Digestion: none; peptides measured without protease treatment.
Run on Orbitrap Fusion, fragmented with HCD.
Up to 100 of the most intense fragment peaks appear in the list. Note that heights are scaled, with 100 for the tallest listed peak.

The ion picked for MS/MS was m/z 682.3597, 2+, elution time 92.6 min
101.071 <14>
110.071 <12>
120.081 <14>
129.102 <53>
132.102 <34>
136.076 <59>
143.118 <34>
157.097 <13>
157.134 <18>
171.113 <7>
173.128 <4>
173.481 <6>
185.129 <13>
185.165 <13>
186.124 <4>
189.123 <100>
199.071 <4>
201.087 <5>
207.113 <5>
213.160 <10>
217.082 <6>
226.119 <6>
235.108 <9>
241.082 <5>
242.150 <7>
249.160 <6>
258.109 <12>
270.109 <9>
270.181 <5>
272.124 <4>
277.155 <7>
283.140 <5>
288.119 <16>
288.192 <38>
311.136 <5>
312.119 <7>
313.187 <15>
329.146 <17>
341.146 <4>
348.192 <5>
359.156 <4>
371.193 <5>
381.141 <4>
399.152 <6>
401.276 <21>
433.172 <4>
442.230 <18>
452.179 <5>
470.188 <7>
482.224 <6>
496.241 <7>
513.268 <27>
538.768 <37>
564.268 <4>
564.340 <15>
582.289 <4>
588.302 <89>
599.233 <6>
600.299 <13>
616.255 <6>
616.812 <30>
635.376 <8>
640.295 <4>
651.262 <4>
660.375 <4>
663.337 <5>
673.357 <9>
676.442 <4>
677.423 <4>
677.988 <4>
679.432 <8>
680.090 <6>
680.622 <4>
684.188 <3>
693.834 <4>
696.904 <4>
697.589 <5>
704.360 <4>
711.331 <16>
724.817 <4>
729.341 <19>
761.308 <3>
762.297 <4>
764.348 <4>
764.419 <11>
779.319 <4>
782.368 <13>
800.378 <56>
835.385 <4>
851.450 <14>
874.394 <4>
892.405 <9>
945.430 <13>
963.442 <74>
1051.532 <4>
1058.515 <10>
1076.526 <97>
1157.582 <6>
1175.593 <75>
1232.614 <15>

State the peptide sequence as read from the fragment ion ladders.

Precursor m/z 682.3597, charge 2+, neutral mass 1362.705 Da.

y series (read from the C-terminus; start 19.018, water plus a proton):
y1 132.102: +113.084 = L/I
y2 189.123: +57.021 = G
y3 288.192: +99.069 = V
y4 401.276: +113.084 = L/I
y5 564.340: +163.064 = Y
y6 635.376: +71.036 = A
y7 764.419: +129.043 = E
y8 851.450: +87.031 = S
y10 1051.532: +200.082 = a gap that fits A + E (order open)
The whole peptide (MH+) lies 312.18 above the last y ion, matching a gap, not read here

b series (read from the N-terminus; start 1.007, a proton):
b2 185.129: +184.122 = a gap that fits A + L/I (order open)
b3 313.187: +128.058 = Q
b4 442.230: +129.043 = E
b5 513.268: +71.038 = A
b6 600.299: +87.031 = S
b7 729.341: +129.042 = E
b8 800.378: +71.037 = A
b9 963.442: +163.064 = Y
b10 1076.526: +113.084 = L/I
b11 1175.593: +99.067 = V
b12 1232.614: +57.021 = G
What is left from the last b ion to MH+ less water: 113.09 = L/I

From these steps alone: {184.122}QEASEAYLVGL. Each L may be isoleucine.

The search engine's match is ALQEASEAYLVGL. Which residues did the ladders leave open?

184.122: AL, 184.121 by calculation
The whole peptide comes to 1362.703 Da, against 1362.705 measured.

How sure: secure
Fragment ions:
m/z 132.102: y1
m/z 189.123: y2
m/z 288.192: y3
m/z 401.276: y4
m/z 564.340: y5
m/z 635.376: y6
m/z 764.419: y7
m/z 851.450: y8
m/z 1051.532: y10
m/z 185.129: b2
m/z 313.187: b3
m/z 442.230: b4
m/z 513.268: b5
m/z 600.299: b6
m/z 729.341: b7
m/z 800.378: b8
m/z 963.442: b9
m/z 1076.526: b10
m/z 1175.593: b11
m/z 1232.614: b12
m/z 171.113: y2-H2O
m/z 270.181: y3-H2O
m/z 496.241: b5-NH3
m/z 582.289: b6-H2O
m/z 711.331: b7-H2O
m/z 782.368: b8-H2O
m/z 945.430: b9-H2O
m/z 1058.515: b10-H2O
m/z 1157.582: b11-H2O
m/z 157.134: a2
m/z 673.357: precursor-H2O++
m/z 129.102: int(VG-CO)
m/z 157.097: int(VG)
m/z 185.165: int(LV-CO)
m/z 199.071: int(SE-H2O)
m/z 201.087: int(EA)
m/z 207.113: int(AY-CO)
m/z 213.160: int(LV)
m/z 217.082: int(SE)
m/z 235.108: int(AY)
m/z 242.150: int(LQ)
m/z 249.160: int(YL-CO)
m/z 258.109: int(QE)
m/z 270.109: int(EAS-H2O)
m/z 277.155: int(YL)
m/z 288.119: int(EAS)
m/z 311.136: int(QEA-H2O)
m/z 329.146: int(QEA)
m/z 348.192: int(AYL)
m/z 359.156: int(ASEA)
m/z 371.193: int(LQE)
m/z 101.071: immonium Q
m/z 136.076: immonium Y